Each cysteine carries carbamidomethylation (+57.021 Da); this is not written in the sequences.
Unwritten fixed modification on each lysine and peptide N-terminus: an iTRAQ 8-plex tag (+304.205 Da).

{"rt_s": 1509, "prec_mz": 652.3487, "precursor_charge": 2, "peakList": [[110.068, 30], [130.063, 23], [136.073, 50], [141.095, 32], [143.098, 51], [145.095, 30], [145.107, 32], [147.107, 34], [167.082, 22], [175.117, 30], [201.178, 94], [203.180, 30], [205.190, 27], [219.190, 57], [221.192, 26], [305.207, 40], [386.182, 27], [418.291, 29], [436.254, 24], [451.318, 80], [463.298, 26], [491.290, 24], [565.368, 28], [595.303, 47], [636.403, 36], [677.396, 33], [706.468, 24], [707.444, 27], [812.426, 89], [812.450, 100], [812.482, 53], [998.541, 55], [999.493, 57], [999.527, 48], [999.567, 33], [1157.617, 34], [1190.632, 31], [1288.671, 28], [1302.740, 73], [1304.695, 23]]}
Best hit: MTLFTGSSR
Reliability: 0.90
Modifications: only the fixed ones
Precursor mass error: -6.2 ppm
Bonds covered: 2 of 8
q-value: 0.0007
Peak annotations:
175.12  y1+
436.25  b1+

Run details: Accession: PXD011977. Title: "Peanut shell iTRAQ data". Source organism: Arachis hypogaea. The proteins underwent trypsin digestion. What were the spectra measured on? TripleTOF 5600.